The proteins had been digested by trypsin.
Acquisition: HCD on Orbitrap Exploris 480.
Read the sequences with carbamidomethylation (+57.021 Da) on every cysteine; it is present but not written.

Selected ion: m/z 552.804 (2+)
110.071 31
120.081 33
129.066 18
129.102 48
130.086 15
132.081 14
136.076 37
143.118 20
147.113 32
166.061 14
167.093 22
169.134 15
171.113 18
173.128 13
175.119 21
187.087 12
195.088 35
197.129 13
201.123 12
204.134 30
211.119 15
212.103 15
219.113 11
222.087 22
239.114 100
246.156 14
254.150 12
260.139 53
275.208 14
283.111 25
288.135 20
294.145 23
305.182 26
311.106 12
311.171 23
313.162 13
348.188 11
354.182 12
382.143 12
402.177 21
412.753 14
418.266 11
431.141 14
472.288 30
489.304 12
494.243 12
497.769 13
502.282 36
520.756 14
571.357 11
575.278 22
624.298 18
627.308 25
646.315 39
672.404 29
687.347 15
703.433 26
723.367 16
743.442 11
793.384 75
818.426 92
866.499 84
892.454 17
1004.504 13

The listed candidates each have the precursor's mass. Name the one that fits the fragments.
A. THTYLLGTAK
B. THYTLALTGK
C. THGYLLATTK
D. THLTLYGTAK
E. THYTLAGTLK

The peptide is THYTLALTGK (B). How many b and y ions does each candidate match? 5 for A, 11 for B, 4 for C, 4 for D and 9 for E.

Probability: 0.99
Annotation:
| m/z | ion |
|---|---|
| 110.071 | H immonium |
| 129.102 | y1-H2O |
| 130.086 | y1-NH3 |
| 136.076 | Y immonium |
| 147.113 | y1 |
| 204.134 | y2 |
| 211.119 | a2 |
| 239.114 | b2 |
| 305.182 | y3 |
| 402.177 | b3 |
| 418.266 | y4 |
| 489.304 | y5 |
| 502.282 | y9++ |
| 687.347 | b6 |
| 703.433 | y7 |
| 866.499 | y8 |
Probably co-isolated: NPVFAEAEAR/2 at m/z 552.28, with y1 175.119, b2 212.103, y2 246.156, b3 311.171, y5 575.278, y6 646.315, y7 793.384, y8 892.454